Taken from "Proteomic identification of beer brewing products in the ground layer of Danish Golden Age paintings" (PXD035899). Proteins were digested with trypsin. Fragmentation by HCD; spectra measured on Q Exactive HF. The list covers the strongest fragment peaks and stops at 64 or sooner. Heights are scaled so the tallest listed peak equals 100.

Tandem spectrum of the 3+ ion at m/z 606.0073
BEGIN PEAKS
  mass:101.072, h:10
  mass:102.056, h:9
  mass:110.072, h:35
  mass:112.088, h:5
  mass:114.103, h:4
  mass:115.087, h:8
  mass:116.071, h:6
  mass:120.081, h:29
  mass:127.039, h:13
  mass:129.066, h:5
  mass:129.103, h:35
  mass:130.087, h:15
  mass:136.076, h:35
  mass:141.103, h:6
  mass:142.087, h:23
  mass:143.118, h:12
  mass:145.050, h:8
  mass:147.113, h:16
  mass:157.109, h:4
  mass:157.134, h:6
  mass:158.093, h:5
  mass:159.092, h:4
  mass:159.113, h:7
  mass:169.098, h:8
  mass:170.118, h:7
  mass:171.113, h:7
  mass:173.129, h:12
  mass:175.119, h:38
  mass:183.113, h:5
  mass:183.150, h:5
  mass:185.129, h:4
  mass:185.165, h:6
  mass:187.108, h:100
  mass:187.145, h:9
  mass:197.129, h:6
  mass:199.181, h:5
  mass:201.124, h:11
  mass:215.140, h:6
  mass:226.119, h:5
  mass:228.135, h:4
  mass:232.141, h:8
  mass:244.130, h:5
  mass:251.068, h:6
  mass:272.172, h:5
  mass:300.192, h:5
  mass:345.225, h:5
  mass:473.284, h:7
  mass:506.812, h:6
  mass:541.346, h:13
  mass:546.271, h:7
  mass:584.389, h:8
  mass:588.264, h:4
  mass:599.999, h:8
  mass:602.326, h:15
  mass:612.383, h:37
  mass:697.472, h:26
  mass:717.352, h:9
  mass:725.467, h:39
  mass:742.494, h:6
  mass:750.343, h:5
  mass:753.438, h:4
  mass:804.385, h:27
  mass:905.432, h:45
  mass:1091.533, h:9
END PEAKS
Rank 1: RVLTAALK(+58.01)TSDEQLGR (prob. 75%)
Neutral mass: 1815.000 Da
Peaks accounted for: 175.119 = y1, 232.141 = y2, 345.225 = y3, 473.284 = y4, 602.326 = y5, 717.352 = y6, 804.385 = y7, 905.432 = y8, 1091.533 = y9, 546.271 = y9++, 541.346 = b5, 612.383 = b6, 725.467 = b7, 506.812 = b9++, 157.109 = y1-H2O, 158.093 = y1-NH3, 584.389 = a6, 697.472 = a7, 599.999 = parent-H2O+++, 226.119 = int TAA-H2O, 244.130 = int TAA, 101.072 = imm. Q, 102.056 = imm. E, 112.088 = imm. R-NH3